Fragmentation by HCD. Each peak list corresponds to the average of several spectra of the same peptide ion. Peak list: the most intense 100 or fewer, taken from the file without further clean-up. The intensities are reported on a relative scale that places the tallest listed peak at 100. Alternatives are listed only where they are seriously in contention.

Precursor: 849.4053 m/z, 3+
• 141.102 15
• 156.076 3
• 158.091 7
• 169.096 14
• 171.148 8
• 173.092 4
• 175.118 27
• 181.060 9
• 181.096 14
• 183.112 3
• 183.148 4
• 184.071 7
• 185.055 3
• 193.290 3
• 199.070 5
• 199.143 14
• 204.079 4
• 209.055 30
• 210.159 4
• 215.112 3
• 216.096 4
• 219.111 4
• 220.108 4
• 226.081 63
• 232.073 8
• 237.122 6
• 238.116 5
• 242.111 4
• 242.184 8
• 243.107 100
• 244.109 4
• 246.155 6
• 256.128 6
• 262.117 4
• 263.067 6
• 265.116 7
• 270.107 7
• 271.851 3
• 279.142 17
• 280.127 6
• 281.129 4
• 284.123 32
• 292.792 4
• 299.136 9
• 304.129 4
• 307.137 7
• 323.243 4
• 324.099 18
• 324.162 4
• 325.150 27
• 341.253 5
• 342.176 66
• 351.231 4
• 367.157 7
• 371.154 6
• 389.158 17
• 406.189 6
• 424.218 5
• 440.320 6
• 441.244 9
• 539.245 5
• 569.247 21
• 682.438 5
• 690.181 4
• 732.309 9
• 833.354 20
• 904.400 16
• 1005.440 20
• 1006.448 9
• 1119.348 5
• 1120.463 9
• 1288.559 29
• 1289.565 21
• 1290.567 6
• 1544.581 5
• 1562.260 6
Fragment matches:
243.107 → b2
342.176 → b3
226.081 → b2-NH3
284.123 → DPA internal
1288.559 → y11
325.150 → b3-NH3
175.118 → y1
569.247 → y4
1289.565 → y11 iso1
833.354 → y6
1005.440 → y8
324.099 → YC(cam) internal
389.158 → y3-NH3
904.400 → y7
141.102 → PA-CO internal
169.096 → PA internal
199.143 → VV internal
1006.448 → y8 iso1
732.309 → y5
441.244 → b4
1120.463 → y9
242.184 → LK internal
171.148 → VV-CO internal
232.073 → C(cam)A internal
265.116 → TY internal
158.091 → y1-NH3
246.155 → y2
237.122 → TY-CO internal
263.067 → M(ox)D internal
440.320 → VVLK internal
406.189 → y3
1290.567 → y11 iso2
424.218 → b4-NH3
341.253 → VLK internal
204.079 → C(cam)A-CO internal
324.162 → b3-H2O
244.109 → b2 iso1
216.096 → TN internal
173.092 → TA internal
215.112 → a2
Sequence: NQVVLKVTNM(ox)DPADTATYYC(cam)AR (confident)
Mods: oxidation on M10 and carbamidomethylation on C20 | Formula: C108H172N30O37S2 | Theoretical neutral mass: 2545.1941 Da | Share of listed intensity explained: 75% | Cleavages seen: 13 of 21